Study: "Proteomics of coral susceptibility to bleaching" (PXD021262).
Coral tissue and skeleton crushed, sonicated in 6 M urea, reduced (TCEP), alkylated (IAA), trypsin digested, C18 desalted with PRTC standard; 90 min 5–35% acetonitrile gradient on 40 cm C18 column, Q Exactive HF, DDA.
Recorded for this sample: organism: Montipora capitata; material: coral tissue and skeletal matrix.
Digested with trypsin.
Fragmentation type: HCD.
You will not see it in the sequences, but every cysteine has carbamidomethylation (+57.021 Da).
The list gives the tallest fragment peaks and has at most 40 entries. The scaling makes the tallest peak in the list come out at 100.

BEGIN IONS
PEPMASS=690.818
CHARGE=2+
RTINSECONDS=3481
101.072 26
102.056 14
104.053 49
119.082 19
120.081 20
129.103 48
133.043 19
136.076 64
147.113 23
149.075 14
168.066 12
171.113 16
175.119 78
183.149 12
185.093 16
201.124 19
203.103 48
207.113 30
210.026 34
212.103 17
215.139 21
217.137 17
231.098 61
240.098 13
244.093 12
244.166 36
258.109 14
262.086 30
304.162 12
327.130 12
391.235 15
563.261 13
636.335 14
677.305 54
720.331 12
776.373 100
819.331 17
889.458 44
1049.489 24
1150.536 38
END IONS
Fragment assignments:
Imm-E: 102.056
Imm-C(cam): 133.043
y1: 175.119
a2: 203.103
b2: 231.098
TC internal: 262.086
y2: 304.162
y4: 563.261
y5: 677.305
y6: 776.373
y7: 889.458
y8: 1049.489
y9: 1150.536
Candidates:
1. TETCLVNCVER (99%)
Formula: C54H93N17O21S2 | Intensity explained: 47% | Backbone bonds with an ion: 8 of 10 | Observed mass: 1379.621 Da | Residues whose order the peaks leave open: T1-E2, C8-V9